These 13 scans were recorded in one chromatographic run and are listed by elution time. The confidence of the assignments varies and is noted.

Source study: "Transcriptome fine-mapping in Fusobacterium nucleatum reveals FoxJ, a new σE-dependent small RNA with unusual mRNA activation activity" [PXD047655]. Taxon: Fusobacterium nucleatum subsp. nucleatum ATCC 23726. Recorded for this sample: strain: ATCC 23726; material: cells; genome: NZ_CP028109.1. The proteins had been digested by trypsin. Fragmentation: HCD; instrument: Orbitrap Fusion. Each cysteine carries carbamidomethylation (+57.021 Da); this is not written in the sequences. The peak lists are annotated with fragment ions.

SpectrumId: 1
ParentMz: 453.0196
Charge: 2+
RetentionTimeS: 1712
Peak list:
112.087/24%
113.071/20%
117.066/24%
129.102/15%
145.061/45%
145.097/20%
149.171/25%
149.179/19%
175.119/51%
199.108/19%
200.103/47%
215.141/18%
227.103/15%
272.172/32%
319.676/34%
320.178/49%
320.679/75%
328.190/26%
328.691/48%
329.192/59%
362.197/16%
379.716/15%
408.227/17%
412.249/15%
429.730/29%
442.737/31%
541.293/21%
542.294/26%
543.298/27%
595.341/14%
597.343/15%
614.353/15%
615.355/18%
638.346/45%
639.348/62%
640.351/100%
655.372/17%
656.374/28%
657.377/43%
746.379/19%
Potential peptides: none found

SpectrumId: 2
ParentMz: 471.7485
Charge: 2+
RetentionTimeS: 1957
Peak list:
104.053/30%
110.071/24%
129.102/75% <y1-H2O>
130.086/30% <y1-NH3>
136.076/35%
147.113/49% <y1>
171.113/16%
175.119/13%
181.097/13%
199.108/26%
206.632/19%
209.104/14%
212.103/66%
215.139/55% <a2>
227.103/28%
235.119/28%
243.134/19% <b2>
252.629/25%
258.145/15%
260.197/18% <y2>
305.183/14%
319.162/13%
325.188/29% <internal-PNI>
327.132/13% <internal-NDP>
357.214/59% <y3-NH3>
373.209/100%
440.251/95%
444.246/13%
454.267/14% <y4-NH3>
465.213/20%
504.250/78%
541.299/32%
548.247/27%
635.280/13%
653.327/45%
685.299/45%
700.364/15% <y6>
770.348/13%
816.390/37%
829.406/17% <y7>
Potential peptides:
#1 IENDPNIK - 0.75
Likely co-fragmented peptide: KEVM[Oxidation]PAPTPAPEK, 3+, precursor 470.92. Ions: b2 258.145, y3 373.209, y4 444.246, b4 504.250, y5 541.299

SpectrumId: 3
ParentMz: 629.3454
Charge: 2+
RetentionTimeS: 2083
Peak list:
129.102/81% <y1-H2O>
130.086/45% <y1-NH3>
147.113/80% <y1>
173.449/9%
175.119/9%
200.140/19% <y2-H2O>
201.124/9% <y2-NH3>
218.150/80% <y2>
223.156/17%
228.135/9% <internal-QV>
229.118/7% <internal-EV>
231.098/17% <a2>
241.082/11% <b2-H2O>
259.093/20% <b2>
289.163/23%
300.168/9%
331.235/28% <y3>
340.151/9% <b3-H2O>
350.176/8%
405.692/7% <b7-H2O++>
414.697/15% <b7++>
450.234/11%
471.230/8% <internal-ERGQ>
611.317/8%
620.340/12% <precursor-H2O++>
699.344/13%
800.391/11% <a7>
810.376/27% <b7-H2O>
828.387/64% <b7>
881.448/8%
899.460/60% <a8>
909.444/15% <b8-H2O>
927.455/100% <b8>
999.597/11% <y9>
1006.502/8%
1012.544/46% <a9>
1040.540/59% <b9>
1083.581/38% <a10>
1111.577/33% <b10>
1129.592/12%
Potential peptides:
#1 EEVERGQVLAK - 0.85

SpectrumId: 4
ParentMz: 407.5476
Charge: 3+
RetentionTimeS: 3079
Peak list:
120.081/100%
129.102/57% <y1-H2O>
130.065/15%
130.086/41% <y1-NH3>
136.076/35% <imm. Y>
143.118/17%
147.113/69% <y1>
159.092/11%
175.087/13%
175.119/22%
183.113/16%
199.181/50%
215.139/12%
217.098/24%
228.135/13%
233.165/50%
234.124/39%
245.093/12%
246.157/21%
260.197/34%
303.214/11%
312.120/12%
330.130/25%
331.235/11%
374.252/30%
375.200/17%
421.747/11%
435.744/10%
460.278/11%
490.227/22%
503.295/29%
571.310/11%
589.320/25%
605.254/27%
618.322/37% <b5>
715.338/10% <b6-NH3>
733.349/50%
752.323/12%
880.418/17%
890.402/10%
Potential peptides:
#1 NNLLYNENVK - 0.25

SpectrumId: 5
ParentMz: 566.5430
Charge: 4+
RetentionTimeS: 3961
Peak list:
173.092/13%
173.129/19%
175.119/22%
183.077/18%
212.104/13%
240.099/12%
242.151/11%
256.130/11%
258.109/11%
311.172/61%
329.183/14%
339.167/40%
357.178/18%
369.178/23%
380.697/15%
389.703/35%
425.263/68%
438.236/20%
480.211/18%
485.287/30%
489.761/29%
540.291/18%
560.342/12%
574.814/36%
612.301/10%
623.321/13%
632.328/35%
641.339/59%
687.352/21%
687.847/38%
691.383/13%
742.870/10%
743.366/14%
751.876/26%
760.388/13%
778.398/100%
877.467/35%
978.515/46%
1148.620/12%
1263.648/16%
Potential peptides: none found

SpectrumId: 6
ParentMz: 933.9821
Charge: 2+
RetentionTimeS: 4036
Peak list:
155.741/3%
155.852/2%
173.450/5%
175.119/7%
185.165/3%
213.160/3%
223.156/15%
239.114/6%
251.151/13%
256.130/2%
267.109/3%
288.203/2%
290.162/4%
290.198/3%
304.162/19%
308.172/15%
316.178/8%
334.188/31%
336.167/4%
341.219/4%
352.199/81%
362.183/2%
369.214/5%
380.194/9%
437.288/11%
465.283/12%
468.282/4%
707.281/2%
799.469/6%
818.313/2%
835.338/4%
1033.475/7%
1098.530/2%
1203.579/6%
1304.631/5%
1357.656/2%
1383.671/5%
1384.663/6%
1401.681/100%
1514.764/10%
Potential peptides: unassigned
A peptide near this m/z would explain some peaks: ITHLPTGIVVQCQDER, 2+, precursor 933.48. Ions: y1 175.119, y2 304.162, b3 352.199, b4 465.283, y5 707.281, y6 835.338, y8 1033.475, y10 1203.579, y11 1304.631, y12 1401.681, y13 1514.764

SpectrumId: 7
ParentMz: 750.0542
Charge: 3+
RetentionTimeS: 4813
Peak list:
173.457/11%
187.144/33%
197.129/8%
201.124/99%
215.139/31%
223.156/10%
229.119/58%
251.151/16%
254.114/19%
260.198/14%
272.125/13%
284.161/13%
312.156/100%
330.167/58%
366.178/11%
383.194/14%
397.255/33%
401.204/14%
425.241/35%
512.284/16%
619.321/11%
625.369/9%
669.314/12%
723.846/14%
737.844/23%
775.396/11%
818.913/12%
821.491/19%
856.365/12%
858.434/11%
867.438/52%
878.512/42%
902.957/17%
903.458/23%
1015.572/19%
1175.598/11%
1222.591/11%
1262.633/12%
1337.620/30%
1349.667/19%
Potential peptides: no reliable match
A peptide near this m/z would explain some peaks: DLTLAPSSLSSCHGPVIDHIK, 3+, precursor 749.72. Ions: b2 229.119, y2 260.198, b3 330.167, y3 397.255, y4 512.284, y5 625.369, y7 821.491, y8 878.512, y9 1015.572, y10 1175.598, y11 1262.633, y12 1349.667

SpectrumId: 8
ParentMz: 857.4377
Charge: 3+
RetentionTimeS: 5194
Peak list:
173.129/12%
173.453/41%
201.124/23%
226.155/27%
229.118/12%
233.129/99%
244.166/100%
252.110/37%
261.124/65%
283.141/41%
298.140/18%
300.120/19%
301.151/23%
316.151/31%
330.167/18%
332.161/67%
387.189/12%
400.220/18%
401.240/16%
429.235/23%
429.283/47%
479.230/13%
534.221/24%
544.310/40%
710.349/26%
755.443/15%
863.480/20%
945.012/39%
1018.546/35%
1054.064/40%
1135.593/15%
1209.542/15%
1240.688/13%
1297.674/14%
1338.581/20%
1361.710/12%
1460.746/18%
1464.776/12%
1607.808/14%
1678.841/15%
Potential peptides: not identified

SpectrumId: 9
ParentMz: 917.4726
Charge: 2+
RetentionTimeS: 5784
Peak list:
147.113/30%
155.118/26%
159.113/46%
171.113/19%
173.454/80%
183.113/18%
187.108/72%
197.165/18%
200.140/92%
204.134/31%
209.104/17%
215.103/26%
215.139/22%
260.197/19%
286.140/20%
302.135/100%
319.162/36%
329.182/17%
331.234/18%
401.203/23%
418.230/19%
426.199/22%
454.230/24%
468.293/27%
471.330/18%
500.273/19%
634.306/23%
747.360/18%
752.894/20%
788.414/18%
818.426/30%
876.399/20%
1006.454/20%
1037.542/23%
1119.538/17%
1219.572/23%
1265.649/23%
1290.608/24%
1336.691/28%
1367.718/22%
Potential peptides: unassigned
A peptide near this m/z would explain some peaks: SVDVAAATLEEDDQELK, 2+, precursor 916.94. Ions: y1 147.113, b2 187.108, y2 260.197, b3 302.135, b4 401.203, y7 876.399, y10 1219.572, y11 1290.608

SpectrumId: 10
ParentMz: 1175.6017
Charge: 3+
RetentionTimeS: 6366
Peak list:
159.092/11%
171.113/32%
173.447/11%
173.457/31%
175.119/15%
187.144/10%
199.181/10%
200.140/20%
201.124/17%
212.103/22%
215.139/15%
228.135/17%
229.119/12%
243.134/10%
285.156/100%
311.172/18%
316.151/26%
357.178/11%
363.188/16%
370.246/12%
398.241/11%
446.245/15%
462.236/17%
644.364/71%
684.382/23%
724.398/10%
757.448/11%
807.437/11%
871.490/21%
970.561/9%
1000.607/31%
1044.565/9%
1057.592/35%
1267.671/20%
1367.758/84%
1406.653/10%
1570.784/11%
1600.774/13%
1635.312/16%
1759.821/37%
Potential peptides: unassigned

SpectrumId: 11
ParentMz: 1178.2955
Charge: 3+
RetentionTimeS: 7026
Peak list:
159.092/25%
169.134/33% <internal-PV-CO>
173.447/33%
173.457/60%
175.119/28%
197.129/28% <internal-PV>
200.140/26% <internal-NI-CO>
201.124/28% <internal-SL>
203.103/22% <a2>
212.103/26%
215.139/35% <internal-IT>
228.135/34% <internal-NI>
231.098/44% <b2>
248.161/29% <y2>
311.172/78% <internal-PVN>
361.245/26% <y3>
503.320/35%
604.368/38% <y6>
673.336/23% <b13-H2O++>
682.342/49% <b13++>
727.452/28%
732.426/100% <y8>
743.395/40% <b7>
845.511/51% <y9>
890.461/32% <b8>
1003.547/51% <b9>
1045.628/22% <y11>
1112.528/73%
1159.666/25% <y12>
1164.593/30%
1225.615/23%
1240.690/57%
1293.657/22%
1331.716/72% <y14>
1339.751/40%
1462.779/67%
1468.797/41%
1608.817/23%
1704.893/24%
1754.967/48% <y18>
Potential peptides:
#1 TEIGKDVFIGSDTMLVAPVNIGDNSLIGAGSVITK via the M+1 peak - 0.90

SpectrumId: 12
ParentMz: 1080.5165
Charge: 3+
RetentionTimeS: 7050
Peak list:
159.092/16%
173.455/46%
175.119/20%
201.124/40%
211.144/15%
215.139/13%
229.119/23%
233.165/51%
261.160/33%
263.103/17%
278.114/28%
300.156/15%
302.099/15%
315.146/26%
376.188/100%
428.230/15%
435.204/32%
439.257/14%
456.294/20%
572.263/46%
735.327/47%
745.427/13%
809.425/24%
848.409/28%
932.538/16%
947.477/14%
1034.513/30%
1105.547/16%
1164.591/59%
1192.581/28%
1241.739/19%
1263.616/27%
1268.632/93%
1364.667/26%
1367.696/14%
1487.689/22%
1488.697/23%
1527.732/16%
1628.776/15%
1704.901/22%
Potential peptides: unassigned
A peptide near this m/z would explain some peaks: LFDIGEGDEVITSAYTYTASASVIYHCGAK, 3+, precursor 1080.18. Ions: b2 261.160, b3 376.188, y4 435.204, y5 572.263, y6 735.327, y7 848.409, y8 947.477, y9 1034.513, y10 1105.547, y11 1192.581, y12 1263.616, y13 1364.667, y14 1527.732, y15 1628.776

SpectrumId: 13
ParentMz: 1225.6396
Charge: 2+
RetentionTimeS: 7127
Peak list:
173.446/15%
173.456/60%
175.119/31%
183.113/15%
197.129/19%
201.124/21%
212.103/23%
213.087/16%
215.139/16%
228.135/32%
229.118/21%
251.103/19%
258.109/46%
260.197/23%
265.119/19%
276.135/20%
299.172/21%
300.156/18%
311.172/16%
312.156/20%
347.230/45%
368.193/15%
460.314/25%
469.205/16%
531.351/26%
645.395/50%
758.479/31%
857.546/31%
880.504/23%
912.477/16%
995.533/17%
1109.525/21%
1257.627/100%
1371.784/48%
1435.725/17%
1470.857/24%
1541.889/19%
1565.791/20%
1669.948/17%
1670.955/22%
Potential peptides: no confident match